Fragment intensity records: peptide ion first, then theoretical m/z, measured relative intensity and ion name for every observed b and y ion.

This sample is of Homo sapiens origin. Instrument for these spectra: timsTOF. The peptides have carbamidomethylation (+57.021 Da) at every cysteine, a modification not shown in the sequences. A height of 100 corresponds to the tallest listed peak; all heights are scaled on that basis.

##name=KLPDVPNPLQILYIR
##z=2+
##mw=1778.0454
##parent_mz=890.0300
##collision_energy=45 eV
242.186 | 28 "b2+"; 451.266 | 65 "y3+"; 454.266 | 58 "b4+"; 553.334 | 62 "b5+"; 564.350 | 50 "y4+"; 650.387 | 74 "b6+"; 677.434 | 45 "y5+"; 805.493 | 24 "y6+"; 1015.630 | 52 "y8+"; 1129.673 | 31 "y9+";
1226.726 | 100 "y10+"; 1325.794 | 32 "y11+"; 1440.821 | 50 "y12+"

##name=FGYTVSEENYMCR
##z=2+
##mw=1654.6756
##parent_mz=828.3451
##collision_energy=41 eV
335.150 | 36 "y2+"; 368.160 | 35 "b3+"; 466.190 | 68 "y3+"; 469.208 | 16 "b4+"; 568.277 | 30 "b5+"; 629.253 | 73 "y4+"; 655.309 | 34 "b6+"; 743.296 | 20 "y5+"; 784.351 | 34 "b7+"; 872.339 | 27 "y6+";
1001.382 | 55 "y7+"; 1088.414 | 100 "y8+"; 1187.482 | 23 "y9+"; 1190.500 | 14 "b10+"; 1288.530 | 27 "y10+"

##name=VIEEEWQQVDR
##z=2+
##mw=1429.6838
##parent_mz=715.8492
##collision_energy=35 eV
213.160 | 60 "b2+"; 290.146 | 25 "y2+"; 342.202 | 38 "b3+"; 389.214 | 25 "y3+"; 471.245 | 29 "b4+"; 517.273 | 71 "y4+"; 600.288 | 69 "b5+"; 645.331 | 37 "y5+"; 786.367 | 24 "b6+"; 831.411 | 70 "y6+";
914.425 | 24 "b7+"; 960.453 | 30 "y7+"; 1042.484 | 32 "b8+"; 1089.496 | 32 "y8+"; 1141.552 | 4 "b9+"; 1218.539 | 100 "y9+"; 1331.623 | 16 "y10+"

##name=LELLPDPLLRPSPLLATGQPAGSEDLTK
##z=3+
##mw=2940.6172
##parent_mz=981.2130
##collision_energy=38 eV
243.134 | 60 "b2+"; 356.218 | 50 "b3+"; 469.302 | 77 "b4+"; 721.424 | 51 "b13++"; 749.368 | 31 "y7+"; 799.425 | 100 "y16++"; 917.457 | 47 "y9+"; 1045.516 | 64 "y10+"; 1102.537 | 80 "y11+"; 1131.129 | 57 "y22++";
1237.168 | 23 "y24++"